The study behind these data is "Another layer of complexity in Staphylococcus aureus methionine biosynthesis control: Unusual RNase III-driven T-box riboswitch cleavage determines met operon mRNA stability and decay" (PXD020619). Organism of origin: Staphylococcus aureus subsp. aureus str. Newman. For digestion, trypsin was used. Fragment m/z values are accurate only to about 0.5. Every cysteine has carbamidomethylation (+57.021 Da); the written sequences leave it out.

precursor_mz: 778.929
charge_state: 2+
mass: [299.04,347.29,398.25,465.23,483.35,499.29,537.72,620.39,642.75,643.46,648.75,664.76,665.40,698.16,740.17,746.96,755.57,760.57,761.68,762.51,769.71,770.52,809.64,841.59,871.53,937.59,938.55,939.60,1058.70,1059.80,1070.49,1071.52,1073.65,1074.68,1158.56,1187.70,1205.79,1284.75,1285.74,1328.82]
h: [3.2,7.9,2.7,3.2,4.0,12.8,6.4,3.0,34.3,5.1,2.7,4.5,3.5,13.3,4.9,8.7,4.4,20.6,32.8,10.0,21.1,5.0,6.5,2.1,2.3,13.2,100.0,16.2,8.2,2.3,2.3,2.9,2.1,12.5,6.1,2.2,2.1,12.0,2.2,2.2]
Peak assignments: 465.23 b5-H2O, 483.35 b5, 499.29 y4, 642.75 y11++, 698.16 y12-H2O++, 769.71 p-H2O++, 841.59 y7, 938.55 y8, 939.60 y8 iso1, 1058.70 b10, 1059.80 b10 iso1, 1074.68 y9, 1187.70 y10, 1284.75 y11, 1285.74 y11 iso1
Proposed sequence: GSQPLK(+8.01)PLNDSNLR(+10.01), strong, 90%
Chemical formula: C53[13C]12H111N15[15N]6O22
Theoretical neutral mass: 1555.8437 Da
Neutral mass: 1555.843 Da